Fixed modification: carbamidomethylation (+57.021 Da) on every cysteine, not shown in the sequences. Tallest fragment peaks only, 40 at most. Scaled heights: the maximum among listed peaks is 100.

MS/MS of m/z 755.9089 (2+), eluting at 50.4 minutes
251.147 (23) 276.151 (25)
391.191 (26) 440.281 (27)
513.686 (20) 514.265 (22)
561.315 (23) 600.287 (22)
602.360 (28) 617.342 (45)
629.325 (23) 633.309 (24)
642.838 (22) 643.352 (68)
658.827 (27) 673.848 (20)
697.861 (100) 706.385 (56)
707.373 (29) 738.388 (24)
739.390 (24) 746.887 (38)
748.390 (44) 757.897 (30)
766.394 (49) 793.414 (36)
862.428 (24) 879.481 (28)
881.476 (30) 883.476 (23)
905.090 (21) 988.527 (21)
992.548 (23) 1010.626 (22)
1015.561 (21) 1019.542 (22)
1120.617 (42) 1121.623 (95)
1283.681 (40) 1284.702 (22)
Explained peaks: y6 766.394, y7 879.481, y8 992.548, y10 1120.617, y11 1283.681, y12++ 706.385, b3 391.191, b9 1019.542, b11++ 617.342, y6-H2O 748.390, y12-NH3++ 697.861, b12-H2O++ 673.848
Leading candidate: VQYAGLLHHLTMK
Reliability: 99%
Calculated monoisotopic mass: 1509.8126 Da
Error: -6.2 ppm
Neutral mass: 1509.803 Da
Residues the ladder does not order: A4-G5, L10-T11, M12-K13

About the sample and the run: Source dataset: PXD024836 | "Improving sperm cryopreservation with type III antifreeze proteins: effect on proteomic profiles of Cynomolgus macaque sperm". Sample details: organism: Macaca fascicularis; material: sperm. Enzymatic digestion was performed using trypsin. Instrument = timsTOF Pro.